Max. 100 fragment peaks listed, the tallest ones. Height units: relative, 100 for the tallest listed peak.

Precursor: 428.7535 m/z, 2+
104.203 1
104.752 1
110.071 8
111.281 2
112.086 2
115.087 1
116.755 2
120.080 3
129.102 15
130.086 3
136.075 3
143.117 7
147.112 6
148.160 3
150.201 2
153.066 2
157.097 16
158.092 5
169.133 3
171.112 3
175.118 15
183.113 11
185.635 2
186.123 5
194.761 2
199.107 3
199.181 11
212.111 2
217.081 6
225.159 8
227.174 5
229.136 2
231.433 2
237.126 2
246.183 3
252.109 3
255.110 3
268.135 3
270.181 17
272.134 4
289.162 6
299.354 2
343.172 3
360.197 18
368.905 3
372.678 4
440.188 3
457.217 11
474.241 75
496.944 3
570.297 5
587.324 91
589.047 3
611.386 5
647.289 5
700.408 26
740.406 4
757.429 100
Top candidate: VGLLNANR, very high
Molecular formula: C36H65N13O11
Mass error: -0.2 ppm
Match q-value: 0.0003
Precursor neutral mass: 855.492 Da
Order not fixed by the main ion series: none
Fragment matches:
m/z 112.086: Imm-R-NH3
m/z 129.102: a2
m/z 143.117: internal GL-CO
m/z 157.097: b2
m/z 158.092: y1-NH3
m/z 171.112: internal GL
m/z 175.118: y1
m/z 199.181: internal LL-CO
m/z 227.174: internal LL
m/z 270.181: b3
m/z 272.134: y2-NH3
m/z 289.162: y2
m/z 343.172: y3-NH3
m/z 360.197: y3
m/z 457.217: y4-NH3
m/z 474.241: y4
m/z 570.297: y5-NH3
m/z 587.324: y5
m/z 700.408: y6
m/z 740.406: y7-NH3
m/z 757.429: y7

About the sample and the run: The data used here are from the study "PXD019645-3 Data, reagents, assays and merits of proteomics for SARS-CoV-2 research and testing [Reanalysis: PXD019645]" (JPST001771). Conditions of this sample: material: cells. Protein digestion was performed with trypsin. Data were collected on Orbitrap Fusion Lumos.